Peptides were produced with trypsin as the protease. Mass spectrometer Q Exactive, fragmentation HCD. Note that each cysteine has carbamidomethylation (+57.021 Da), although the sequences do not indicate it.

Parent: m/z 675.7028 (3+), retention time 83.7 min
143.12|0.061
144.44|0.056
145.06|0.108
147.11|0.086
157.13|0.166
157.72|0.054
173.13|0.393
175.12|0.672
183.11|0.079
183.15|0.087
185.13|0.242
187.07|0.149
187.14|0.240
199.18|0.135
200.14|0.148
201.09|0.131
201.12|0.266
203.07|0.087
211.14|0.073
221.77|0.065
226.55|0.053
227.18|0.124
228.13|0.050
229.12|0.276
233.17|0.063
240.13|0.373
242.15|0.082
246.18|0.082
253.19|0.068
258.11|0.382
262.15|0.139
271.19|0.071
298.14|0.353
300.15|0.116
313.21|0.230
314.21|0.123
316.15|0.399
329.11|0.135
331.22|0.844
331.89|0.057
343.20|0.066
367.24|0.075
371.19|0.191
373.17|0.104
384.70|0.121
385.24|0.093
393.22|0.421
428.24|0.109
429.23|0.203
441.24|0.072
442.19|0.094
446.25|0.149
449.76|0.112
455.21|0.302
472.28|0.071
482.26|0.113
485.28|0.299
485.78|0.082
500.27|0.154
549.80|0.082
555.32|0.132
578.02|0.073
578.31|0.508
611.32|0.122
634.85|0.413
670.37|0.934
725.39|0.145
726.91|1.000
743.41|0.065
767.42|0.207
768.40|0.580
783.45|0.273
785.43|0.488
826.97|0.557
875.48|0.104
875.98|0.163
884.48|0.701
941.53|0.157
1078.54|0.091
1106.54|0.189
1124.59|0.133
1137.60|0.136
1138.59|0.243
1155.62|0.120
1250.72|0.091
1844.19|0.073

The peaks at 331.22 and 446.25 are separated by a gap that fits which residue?
The gap comes to 115.03. The residue that fits is aspartate (D), residue mass 115.03.

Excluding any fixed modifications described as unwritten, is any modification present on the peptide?
No, there is none to report.

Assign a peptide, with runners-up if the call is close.
GSIDSLLALGEAIPLEDRR
Reliability: firm, 99%

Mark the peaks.
- 726.91: y(13)^2
- 670.37: y(12)^2
- 331.22: y(2)
- 884.48: y(16)^2
- 175.12: y(1)
- 768.40: y(6)-17
- 826.97: y(15)^2
- 578.31: y(10)^2
- 785.43: y(6)
- 393.22: y(6)^2
- 634.85: y(11)^2
- 316.15: internal SID
- 173.13: internal SI-28
- 258.11: internal GEA
- 240.13: b(3)-18
- 298.14: internal SID-18
- 455.21: internal PLED
- 485.28: y(8)^2
- 229.12: internal ID
- 783.45: y(14)^2
- 201.12: internal SI
- 1138.59: y(10)-17
- 185.13: internal LA
- 313.21: y(2)-18
- 767.42: y(6)-18
- 429.23: internal IDSL
- 371.19: internal ALGE
- 157.13: internal LA-28
- 875.98: y(16)-17^2
- 187.07: internal GE
- 446.25: y(3)
- 1137.60: y(10)-18
- 199.18: internal LL-28
- 201.09: internal EA
- 227.18: internal LL
- 314.21: internal SLL
- 611.32: internal PLEDR
- 384.70: y(6)-17^2
- 1155.62: y(10)
- 300.15: internal LGE
- 449.76: y(7)^2
- 428.24: y(3)-18
- 145.06: b(2)
- 373.17: b(4)
- 875.48: y(16)-18^2
- 385.24: internal SLLA
- 183.15: internal IP-28
- 203.07: internal DS
- 242.15: internal ALG
- 549.80: y(9)^2
- 183.11: internal SI-18
- 211.14: internal IP

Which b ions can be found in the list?
b2 and b4.

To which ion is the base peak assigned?
At m/z 726.91 the ion is y(13)^2, which denotes the last 13 residues (LALGEAIPLEDRR), charge 2+.

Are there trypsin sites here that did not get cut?
1 (after R18).